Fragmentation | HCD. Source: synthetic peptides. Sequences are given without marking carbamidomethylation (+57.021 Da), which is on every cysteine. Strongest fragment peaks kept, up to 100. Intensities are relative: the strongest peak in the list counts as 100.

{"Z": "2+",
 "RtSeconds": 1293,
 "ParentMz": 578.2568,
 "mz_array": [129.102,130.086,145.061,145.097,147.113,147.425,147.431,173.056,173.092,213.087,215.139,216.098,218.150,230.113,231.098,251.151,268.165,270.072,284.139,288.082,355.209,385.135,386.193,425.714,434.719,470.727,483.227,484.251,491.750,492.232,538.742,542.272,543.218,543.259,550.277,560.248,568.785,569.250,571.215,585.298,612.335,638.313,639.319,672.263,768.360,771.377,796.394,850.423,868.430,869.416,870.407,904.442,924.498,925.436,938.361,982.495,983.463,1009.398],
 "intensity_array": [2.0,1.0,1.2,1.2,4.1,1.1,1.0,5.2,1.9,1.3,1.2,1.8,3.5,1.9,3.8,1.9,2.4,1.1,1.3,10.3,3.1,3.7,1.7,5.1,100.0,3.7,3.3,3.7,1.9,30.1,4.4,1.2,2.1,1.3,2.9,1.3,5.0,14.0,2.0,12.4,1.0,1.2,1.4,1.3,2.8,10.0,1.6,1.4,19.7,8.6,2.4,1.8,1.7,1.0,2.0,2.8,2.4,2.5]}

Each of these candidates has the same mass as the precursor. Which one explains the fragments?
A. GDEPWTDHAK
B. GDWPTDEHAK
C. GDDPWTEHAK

Candidate C: GDDPWTEHAK. Totals of matched b and y ions: 8 for A, 10 for B and 18 for C.

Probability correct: 99%
Annotation: y7^2 at 434.719; y8^2 at 492.232; y7 at 868.430; p-H2O^2 at 569.250; y5 at 585.298; b3 at 288.082; y6 at 771.377; b2 at 173.056; y7-H2O^2 at 425.714; y1 at 147.113; TE internal at 231.098; b4 at 385.135; y4 at 484.251; y2 at 218.150; y8-H2O^2 at 483.227; y3 at 355.209; b9 at 1009.398; y8 at 983.463; a5 at 543.218; b5 at 571.215; b8 at 938.361; y1-H2O at 129.102; y6^2 at 386.193; y7-H2O at 850.423; b6 at 672.263; DP internal at 213.087; PW internal at 284.139; a2 at 145.061; b3-H2O at 270.072; y1-NH3 at 130.086